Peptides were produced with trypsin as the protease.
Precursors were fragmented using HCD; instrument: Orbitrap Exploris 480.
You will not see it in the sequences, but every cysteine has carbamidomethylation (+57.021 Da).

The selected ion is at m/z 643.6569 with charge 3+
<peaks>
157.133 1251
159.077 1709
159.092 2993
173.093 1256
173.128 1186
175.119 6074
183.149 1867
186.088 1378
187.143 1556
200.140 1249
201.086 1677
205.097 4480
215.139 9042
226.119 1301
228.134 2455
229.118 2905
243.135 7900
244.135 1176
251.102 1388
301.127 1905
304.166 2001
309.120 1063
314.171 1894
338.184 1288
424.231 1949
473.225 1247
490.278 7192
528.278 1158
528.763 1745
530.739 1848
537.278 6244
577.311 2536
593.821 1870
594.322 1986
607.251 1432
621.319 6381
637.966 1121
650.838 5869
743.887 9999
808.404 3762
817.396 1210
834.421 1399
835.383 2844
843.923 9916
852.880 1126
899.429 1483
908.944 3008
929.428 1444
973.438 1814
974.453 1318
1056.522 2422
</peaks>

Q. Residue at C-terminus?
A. Arginine, i.e. R.

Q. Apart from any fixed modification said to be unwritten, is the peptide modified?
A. No modifications to list.

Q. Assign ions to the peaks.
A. imm(W) 159.09; int(EA-CO) 173.09; y1 175.12; int(NL-CO) 200.14; int(EA) 201.09; a2 215.14; int(NL) 228.13; b2 243.14; b3 314.17; y2 338.18; y7++ 424.23; y9-H2O++ 528.28; y9-NH3++ 528.76; y9++ 537.28; y5 577.31; y10++ 593.82; y10++ M+1 594.32; y11++ 650.84; y12++ 743.89; y13++ 808.40; y14++ 843.92; y9-NH3 1056.52

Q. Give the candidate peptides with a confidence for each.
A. LEAEWNLPENRPAAYR
Match probability: 99%

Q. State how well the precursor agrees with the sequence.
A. Referenced to the computed m/z of 643.6586, the error is -2.7 ppm.

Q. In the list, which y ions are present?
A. y1, y2, y5, y7, y9, y10, y11, y12, y13 and y14.